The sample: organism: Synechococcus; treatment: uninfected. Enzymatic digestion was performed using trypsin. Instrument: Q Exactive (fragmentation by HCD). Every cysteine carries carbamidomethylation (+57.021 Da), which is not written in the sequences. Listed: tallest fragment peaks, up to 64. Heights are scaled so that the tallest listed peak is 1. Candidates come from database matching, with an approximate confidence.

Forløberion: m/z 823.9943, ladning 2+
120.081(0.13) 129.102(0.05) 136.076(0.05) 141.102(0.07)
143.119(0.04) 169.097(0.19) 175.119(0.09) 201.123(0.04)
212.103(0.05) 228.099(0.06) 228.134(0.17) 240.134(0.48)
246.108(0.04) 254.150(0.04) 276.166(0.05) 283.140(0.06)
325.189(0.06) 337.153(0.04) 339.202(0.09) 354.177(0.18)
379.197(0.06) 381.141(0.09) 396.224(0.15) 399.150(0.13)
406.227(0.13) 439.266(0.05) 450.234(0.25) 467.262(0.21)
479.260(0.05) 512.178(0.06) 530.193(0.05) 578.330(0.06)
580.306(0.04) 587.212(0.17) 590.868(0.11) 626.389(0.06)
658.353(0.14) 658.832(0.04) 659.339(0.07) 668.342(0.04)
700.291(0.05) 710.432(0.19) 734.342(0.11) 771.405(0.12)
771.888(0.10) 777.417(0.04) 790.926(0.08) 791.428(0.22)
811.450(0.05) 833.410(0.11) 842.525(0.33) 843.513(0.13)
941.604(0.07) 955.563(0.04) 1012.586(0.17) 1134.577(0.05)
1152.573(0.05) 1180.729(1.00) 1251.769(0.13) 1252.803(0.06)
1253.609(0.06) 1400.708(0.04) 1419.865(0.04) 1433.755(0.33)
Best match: INPAAPAAVPITAITVK (high, 90%)
Modifications: none
Theoretical neutral mass: 1645.9767 Da
Mass error: -1.6 ppm
Matched intensity: 46%
Measured neutral mass: 1645.974 Da
Residues whose order the peaks leave open: I1-N2, P6-A8, V9-K17
What each peak is:
* 129.10 = y1-H2O+
* 228.13 = b2+
* 240.13 = internal-PAA
* 283.14 = internal-NPA
* 325.19 = b3+
* 339.20 = internal-PAAV
* 354.18 = internal-NPAA
* 379.20 = b4-NH3+
* 396.22 = b4+
* 439.27 = a5+
* 450.23 = b5-NH3+
* 467.26 = b5+
* 479.26 = internal-PAAPAA
* 590.87 = y12++
* 626.39 = y13++
* 710.43 = y15++
* 941.60 = y9+
* 1180.73 = y12+
* 1251.77 = y13+
* 1419.87 = y15+